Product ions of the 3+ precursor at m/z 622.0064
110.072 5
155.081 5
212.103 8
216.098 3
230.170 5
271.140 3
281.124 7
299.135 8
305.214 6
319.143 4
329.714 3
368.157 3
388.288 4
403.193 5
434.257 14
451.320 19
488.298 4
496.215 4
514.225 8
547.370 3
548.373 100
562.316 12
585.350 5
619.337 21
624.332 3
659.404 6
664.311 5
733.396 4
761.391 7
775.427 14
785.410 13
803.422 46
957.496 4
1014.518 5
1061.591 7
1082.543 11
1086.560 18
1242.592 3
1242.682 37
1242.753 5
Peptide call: [TMTpro]-EQGPSPGGSSQPK[TMTpro]
Probability: 0.99
Modifications: a TMTpro tag on the N-terminus and a TMTpro tag on K13 | Molecular formula: C67[13C]14H132N18[15N]4O27 | Bond coverage: 8 of 12 | Taxon: Python bivittatus | Measured neutral mass: 1862.997 Da
Peak labels:
155.081: int(GP)
212.103: int(PGG)
216.098: int(SQ)
299.135: int(SPGG)
305.214: intact tag
434.257: b1
451.320: y1
514.225: int(PGGSSQ)
548.373: y2
562.316: b2
619.337: b3
659.404: y3-NH3
775.427: a5
785.410: b5-H2O
803.422: b5
957.496: b7
1014.518: b8
1061.591: y8

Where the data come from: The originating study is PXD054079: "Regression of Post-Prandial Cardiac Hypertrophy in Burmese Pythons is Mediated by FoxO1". Biological source: Python bivittatus. Conditions of this sample: material: heart ventricle tissue; mixed: pooled feeding timepoints (TMT multiplex). Digestion was done with trypsin. Recorded on Q Exactive HF-X. Fragment m/z values are singly charged equivalents where a charge could be assigned, and as recorded otherwise.